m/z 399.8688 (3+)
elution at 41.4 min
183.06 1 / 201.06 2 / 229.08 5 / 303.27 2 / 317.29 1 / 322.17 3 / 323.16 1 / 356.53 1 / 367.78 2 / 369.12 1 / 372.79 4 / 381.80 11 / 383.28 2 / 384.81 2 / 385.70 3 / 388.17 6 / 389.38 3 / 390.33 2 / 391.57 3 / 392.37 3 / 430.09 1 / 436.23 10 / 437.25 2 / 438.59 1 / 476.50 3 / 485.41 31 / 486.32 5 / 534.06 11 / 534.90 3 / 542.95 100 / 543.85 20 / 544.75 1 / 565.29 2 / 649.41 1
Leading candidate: IDKEFENFR (confident)
PTMs: none | Molecular formula: C54H80N14O17 | Precursor error: +1.7 ppm | Explained intensity: 71% | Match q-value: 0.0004 | Residues the ladder does not order: K3-F5, F8-R9
Fragment ions:
- y2, 322.17
- y3, 436.23
- y4, 565.29
- y7^2, 485.41
- y8^2, 542.95
- b2, 229.08
- b6^2, 381.80
- b6-18^2, 372.79
- y8-18^2 or y8-17^2, 534.06
- y3+i, 437.25

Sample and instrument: Species listed for the study: Streptococcus agalactiae FSL S3-026 and Streptococcus dysgalactiae subsp. equisimilis SK1249. Proteolytic enzyme: trypsin. Fragment masses are of low resolution, good to about 0.5 m/z.